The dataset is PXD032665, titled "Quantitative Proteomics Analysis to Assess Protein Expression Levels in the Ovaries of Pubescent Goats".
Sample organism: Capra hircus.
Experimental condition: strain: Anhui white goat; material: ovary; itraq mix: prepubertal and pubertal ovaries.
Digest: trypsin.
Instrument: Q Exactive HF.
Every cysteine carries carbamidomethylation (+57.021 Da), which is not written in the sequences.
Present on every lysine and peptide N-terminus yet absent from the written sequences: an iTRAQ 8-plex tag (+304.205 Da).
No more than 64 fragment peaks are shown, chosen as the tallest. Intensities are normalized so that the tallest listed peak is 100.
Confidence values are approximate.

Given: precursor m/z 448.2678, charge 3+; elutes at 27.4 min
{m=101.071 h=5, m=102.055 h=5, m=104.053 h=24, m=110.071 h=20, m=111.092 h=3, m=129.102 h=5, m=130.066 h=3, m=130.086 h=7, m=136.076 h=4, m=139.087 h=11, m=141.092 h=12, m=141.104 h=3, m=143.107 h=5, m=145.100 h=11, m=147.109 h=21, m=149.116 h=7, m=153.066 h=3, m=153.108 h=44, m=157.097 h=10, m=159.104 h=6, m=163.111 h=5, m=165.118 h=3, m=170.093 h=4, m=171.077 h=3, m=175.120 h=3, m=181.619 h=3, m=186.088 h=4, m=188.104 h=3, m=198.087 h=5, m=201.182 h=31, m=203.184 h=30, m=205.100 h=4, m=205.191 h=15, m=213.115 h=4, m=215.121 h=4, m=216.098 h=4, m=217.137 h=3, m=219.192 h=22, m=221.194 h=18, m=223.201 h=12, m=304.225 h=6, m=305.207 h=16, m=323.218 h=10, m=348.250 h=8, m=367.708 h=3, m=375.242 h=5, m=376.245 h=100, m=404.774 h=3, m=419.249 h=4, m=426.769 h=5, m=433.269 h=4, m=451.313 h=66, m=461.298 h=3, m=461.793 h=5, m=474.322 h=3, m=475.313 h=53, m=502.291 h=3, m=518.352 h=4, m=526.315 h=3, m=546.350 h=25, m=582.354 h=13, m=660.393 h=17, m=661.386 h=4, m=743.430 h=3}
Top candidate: AVANTMK
Chance of being right: 98%
Modifications: only the fixed ones | Elemental formula: C44[13C]14H103N15[15N]2O16S | Theoretical neutral mass: 1341.7900 Da | Error: -6.3 ppm | Explained intensity: 45% | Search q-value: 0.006 | Neutral mass: 1341.782 Da | Order taken from the database: none
Fragment annotation:
mz,ion
104.053,Imm-M
198.087,int. NT-H2O
216.098,int. NT
305.207,cleaved tag
348.250,a1
376.245,b1
451.313,y1
475.313,b2
518.352,a3
546.350,b3
582.354,y2
660.393,b4
743.430,b5-H2O